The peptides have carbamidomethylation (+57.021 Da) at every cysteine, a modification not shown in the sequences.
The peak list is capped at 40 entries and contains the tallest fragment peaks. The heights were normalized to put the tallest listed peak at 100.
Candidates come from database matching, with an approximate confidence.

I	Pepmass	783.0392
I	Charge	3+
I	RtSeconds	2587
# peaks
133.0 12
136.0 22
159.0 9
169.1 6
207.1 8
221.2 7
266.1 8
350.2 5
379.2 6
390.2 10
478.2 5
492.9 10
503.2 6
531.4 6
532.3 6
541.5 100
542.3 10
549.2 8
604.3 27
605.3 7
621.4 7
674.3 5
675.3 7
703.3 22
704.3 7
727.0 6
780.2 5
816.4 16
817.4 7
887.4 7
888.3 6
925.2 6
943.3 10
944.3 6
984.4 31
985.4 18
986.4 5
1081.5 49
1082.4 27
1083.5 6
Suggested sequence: SFDQASSGYYCPPALVTITNR
Confidence: secure
Mods: only the fixed ones | Chemical formula: C103H155N27O34S | Monoisotopic mass: 2346.0950 Da | Explained intensity: 81% | Bond coverage: 14 of 20 | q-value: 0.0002 | Protein: Secretory phospholipase A2 receptor (PLA2R1, Q13018) | Position in protein: 535-555 | Species: Homo sapiens | Precursor neutral mass: 2346.096 Da
Identified fragments: imm Y 136.0, a2 207.1, b3 350.2, y3 390.2, b4 478.2, y9²⁺ 492.9, y4 503.2, y10²⁺ 541.5, b5 549.2, y5 604.3, y5 M+1 605.3, y11²⁺ 621.4, y6 703.3, y6 M+1 704.3, b8 780.2, y7 816.4, y7 M+1 817.4, y8 887.4, b9-H2O 925.2, b9 943.3, b9 M+1 944.3, y9 984.4, y9 M+1 985.4, y10 1081.5, y10 M+1 1082.4

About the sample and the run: The specimen is from Homo sapiens. Recorded for this sample: material: frozen kidney biopsy tissue; extract: IgG co-immunoprecipitation (protein G beads). Peptides were produced with trypsin as the protease. For these measurements the instrument was Orbitrap Fusion Lumos. MS2 resolution: low (0.5 m/z tolerance).